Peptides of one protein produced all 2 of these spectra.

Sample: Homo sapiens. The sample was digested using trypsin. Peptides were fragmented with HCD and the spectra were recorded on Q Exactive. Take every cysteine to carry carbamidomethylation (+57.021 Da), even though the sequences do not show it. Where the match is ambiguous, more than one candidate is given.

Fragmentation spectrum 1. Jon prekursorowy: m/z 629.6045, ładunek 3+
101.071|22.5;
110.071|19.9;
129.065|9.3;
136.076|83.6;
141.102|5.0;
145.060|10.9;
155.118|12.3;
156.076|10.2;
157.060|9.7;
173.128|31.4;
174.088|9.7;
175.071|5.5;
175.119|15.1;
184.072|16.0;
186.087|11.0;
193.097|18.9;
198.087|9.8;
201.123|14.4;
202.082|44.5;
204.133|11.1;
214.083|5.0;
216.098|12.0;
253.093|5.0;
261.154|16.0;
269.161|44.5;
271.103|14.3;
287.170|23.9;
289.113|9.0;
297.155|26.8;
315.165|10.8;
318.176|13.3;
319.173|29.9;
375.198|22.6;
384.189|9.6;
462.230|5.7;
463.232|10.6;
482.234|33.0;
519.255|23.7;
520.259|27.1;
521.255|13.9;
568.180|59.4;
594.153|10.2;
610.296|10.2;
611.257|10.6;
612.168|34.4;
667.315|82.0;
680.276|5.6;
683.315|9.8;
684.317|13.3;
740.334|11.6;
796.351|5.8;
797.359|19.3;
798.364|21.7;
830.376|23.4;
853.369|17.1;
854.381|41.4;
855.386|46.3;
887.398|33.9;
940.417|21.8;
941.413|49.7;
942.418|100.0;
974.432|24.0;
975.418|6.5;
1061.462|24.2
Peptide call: GQHGSGSSQSSGYGQYGSR
Confidence: near certain, 99%
Peak assignments:
imm. Q 101.071
imm. H 110.071
imm. Y 136.076
y1 175.119
internal GSG-H2O 184.072
b2 186.087
internal GSG 202.082
internal GSGS 289.113
y3 319.173
y4 482.234
y5 610.296
b7 611.257
y6 667.315
b8-H2O 680.276
y7 830.376
y8 887.398
y9 974.432
y10 1061.462

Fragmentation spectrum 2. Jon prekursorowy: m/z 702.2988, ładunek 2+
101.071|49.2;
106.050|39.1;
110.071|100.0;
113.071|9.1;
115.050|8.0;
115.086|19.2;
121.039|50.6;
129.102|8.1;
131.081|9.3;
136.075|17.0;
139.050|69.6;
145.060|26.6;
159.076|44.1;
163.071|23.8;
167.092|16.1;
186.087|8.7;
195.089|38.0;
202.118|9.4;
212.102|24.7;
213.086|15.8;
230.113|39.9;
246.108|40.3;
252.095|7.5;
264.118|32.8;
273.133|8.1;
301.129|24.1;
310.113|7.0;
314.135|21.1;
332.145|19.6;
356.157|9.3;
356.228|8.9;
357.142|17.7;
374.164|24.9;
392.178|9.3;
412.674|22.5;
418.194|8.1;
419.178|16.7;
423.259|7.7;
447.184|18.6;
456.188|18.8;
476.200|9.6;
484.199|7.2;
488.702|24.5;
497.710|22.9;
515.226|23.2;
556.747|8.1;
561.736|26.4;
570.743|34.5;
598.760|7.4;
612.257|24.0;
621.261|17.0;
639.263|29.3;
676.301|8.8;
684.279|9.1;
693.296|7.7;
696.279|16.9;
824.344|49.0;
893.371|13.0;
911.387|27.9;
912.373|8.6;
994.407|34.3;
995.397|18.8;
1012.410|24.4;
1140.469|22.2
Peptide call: HGHSGYGQSTQTGS
Confidence: near certain, 99%
Peak assignments:
imm. Q 101.071
y1 106.050
imm. H 110.071
internal TG-CO 131.081
imm. Y 136.075
y2-H2O 145.060
internal TG 159.076
y2 163.071
a2 167.092
internal GQ 186.087
b2 195.089
internal TQ-CO 202.118
internal TQ-H2O 212.102
internal TQ 230.113
y3-H2O 246.108
y3 264.118
b3-H2O 314.135
b3 332.145
y4-H2O 374.164
y4 392.178
b8^2+ 412.674
internal STQT 418.194
b4 419.178
b9-H2O^2+ 447.184
b9^2+ 456.188
b5 476.200
b10-H2O^2+ 497.710
b11-H2O^2+ 561.736
b11^2+ 570.743
b12-H2O^2+ 612.257
b12^2+ 621.261
b6 639.263
p-H2O^2+ 693.296
b7 696.279
b8 824.344
b9-H2O 893.371
b9 911.387
b10-H2O 994.407
b10-NH3 995.397
b10 1012.410
b11 1140.469

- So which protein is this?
  Filaggrin-2 (FLG2, Q5D862).